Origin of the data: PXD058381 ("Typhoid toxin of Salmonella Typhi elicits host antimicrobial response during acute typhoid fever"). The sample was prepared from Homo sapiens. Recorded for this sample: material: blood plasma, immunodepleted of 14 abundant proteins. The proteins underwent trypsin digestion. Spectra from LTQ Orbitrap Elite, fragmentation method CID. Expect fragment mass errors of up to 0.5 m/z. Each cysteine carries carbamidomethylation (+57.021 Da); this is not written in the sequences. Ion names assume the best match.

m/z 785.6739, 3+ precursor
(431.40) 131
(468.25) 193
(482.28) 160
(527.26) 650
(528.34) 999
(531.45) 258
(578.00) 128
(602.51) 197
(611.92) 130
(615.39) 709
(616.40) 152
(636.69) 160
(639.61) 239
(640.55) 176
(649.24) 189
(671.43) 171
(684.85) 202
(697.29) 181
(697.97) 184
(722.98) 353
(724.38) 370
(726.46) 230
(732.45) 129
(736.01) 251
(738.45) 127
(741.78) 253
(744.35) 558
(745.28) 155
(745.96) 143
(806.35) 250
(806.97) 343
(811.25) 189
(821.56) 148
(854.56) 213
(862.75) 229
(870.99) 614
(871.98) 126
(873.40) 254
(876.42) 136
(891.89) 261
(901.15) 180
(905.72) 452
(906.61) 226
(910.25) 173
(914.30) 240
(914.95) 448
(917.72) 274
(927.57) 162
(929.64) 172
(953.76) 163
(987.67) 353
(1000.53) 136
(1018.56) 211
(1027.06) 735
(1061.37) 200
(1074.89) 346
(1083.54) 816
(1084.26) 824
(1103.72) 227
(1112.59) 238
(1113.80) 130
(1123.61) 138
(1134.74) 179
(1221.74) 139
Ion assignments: y4 431.40, y5 +P 528.34, y6 +S 615.39, y7 +E 744.35, y8 +E 873.40, y9 +N 987.67, y12++ +VCF 697.29, b5 649.24, b9 1061.37, b9++ 531.45, b11++ +CF 684.85, b13++ +NE 806.35, b14++ +E 870.99, b15++ +S 914.30, b17++ +PK 1027.06, b18++ +I 1083.54, b18+++ 722.98, b12++ or b19+++ 741.78, y6 M+1 616.40, y7 M+1 745.28
Top hit: CCKAESPEVCFNEESPKIGN (99%)
Modifications: only the fixed ones
Explained intensity: 43%
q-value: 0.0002
From protein: Afamin (AFM, P43652)
Protein positions: 580-599
Organism: Homo sapiens
Measured neutral mass: 2354.000 Da